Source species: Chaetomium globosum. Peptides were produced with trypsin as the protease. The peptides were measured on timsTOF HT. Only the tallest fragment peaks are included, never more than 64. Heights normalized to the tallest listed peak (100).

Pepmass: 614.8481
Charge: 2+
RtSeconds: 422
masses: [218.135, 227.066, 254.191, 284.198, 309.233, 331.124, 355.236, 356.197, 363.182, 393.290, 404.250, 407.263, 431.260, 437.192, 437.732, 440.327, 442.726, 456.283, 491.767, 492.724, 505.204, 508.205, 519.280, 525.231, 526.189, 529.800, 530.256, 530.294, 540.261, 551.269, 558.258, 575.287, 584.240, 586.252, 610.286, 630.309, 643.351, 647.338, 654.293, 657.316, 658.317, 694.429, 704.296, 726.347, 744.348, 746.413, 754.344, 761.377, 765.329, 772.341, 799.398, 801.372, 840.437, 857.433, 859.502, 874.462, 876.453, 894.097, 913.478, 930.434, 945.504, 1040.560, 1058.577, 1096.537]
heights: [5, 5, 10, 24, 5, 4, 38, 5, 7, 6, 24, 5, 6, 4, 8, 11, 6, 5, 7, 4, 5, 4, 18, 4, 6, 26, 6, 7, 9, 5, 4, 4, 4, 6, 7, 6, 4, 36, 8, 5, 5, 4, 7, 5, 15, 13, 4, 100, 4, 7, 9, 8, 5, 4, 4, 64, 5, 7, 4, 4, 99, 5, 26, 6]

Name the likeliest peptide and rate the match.
  GIIAINQDSLGK, probability 99%

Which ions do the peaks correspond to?
b(3): 284.198
internal-QDS: 331.124
b(4): 355.236
y(4): 404.250
y(8)(2+): 437.732
y(5): 519.280
y(10)(2+): 529.800
y(6)-17: 630.309
y(6): 647.338
y(7)-17: 744.348
y(7): 761.377
y(8)-17: 857.433
y(8): 874.462
y(9): 945.504
y(10)-18: 1040.560
y(10): 1058.577